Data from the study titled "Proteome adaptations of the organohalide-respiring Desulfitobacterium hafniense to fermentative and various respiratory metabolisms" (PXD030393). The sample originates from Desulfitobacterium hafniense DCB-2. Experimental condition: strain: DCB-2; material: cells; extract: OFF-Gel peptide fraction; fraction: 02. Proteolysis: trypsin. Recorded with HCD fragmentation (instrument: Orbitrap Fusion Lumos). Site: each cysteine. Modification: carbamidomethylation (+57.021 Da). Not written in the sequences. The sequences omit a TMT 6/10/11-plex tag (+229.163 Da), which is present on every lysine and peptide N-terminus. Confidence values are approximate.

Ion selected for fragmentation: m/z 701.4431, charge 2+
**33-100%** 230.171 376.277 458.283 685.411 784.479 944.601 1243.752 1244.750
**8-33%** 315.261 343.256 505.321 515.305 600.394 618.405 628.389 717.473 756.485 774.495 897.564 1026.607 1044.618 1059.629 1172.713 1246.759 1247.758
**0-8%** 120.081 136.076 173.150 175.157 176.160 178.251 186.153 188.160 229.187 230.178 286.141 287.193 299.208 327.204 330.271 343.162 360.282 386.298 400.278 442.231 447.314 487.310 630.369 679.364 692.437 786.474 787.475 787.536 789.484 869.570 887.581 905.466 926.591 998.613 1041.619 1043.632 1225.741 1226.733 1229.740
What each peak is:
376.277  y1 +K
505.321  y2 +E
618.405  y3 +L
717.473  y4 +V
774.495  y5 +G
887.581  y6 +L
944.601  y7 +G
1059.629  y8 +D
343.256  b1 +L
458.283  b2 +D
515.305  b3 +G
628.389  b4 +L
685.411  b5 +G
784.479  b6 +V
897.564  b7 +L
1026.607  b8 +E
600.394  y3-H2O
756.485  y5-H2O
869.570  y6-H2O
926.591  y7-H2O
1041.619  y8-H2O
315.261  a1
487.310  a3
998.613  a8
692.437  p-H2O 2+
286.141  int DGL
327.204  int GLGV
343.162  int DGLG
230.171  cleaved tag
Top hit: LDGLGVLEK 99%
Mods: only the fixed ones
Monoisotopic mass: 1400.8645 Da
Error: +5.1 ppm
Cleavages seen: 8 of 8
Protein match: Stage 0 sporulation protein A homolog (Dhaf_3481, B8FQ38)
Neutral mass: 1400.872 Da
Order not fixed by the main ion series: none